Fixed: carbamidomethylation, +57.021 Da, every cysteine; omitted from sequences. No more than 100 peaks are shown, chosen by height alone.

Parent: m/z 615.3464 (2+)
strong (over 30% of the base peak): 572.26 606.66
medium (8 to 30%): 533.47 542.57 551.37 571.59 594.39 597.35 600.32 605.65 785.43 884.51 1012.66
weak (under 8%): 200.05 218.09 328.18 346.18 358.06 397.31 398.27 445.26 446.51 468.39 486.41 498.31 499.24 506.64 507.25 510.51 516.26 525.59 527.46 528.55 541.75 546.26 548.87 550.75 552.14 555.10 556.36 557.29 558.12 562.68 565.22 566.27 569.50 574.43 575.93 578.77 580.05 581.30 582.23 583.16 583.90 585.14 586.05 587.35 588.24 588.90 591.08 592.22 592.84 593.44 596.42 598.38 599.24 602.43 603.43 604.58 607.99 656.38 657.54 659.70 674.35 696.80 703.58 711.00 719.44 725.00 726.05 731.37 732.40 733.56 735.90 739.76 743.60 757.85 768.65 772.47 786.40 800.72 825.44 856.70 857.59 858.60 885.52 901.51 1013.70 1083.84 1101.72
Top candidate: RQLEEEVKAK - almost certain
Modifications: none
Chemical formula: C52H92N16O18
Share of listed intensity explained: 32%
Observed mass: 1228.678 Da
Residues the ladder does not order: R1-E4
Peak identities:
| m/z | ion |
|---|---|
| 606.66 | prec-H2O++ |
| 542.57 | b9++ |
| 884.51 | b7 |
| 533.47 | b9-H2O++ |
| 1012.66 | b8 |
| 785.43 | b6 |
| 885.52 | b7 isotope |
| 786.40 | b6 isotope |
| 1013.70 | b8 isotope |
| 445.26 | y4 |
| 574.43 | y5 |
| 218.09 | y2 |
| 527.46 | b4 |
| 656.38 | b5 |
| 346.18 | y3 |
| 557.29 | y5-NH3 |
| 657.54 | b5 isotope |

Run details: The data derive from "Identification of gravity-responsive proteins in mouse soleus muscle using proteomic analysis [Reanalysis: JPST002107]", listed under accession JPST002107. The sample analysed here came from Mus musculus. Sample details: strain: C57BL/6J; material: soleus muscle; treatment: hypergravity. The peptides come from proteins digested with trypsin. Instrument = LTQ Orbitrap Elite. Fragment tolerance: 0.5 m/z.